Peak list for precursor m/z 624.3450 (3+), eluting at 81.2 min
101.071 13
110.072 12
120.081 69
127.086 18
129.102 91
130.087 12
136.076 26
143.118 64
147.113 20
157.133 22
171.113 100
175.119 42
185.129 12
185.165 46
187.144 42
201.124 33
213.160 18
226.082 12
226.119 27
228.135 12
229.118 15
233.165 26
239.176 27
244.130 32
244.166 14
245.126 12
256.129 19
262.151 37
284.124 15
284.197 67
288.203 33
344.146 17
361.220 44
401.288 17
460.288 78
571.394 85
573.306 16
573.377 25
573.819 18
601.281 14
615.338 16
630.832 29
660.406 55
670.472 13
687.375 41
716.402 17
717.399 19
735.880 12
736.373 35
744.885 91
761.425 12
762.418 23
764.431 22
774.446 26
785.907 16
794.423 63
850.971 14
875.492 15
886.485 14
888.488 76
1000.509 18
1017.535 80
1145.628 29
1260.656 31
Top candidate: VAIVN(deam)LDKENNSIVVSR
Estimated confidence: confident
Could also be: none in contention
Mods: deamidation on N5
Chemical formula: C80H139N23O28
Error: -1.5 ppm
Intensity explained: 63%
Bonds covered: 16 of 16
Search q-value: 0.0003
Protein's organism: Helicobacter cinaedi
Order taken from the database: none
Fragment ions:
143.12  a2
157.13  int AI-CO
171.11  b2
175.12  y1
185.13  int AI
185.17  int IV-CO
201.12  int SI
213.16  int IV
229.12  int N(deam)L
244.13  int DK
245.13  y2-NH3
262.15  y2
284.20  b3
344.15  int N(deam)LD
361.22  y3
460.29  y4
573.38  y5
630.83  y11++
660.41  y6
687.38  y12++
735.88  y13-H2O++
736.37  y13-NH3++
744.89  y13++
774.45  y7
785.91  y14-NH3++
794.42  y14++
850.97  y15++
886.49  y16++
888.49  y8
1000.51  y9-NH3
1017.54  y9
1145.63  y10
1260.66  y11

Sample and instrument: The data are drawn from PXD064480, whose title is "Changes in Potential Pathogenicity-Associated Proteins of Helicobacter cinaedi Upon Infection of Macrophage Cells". Origin (species): Helicobacter cinaedi CCUG 18818 = ATCC BAA-847. Experimental condition: strain: ATCC BAA-847. The digesting enzyme was trypsin. Tandem mass spectra were obtained on Q Exactive HF.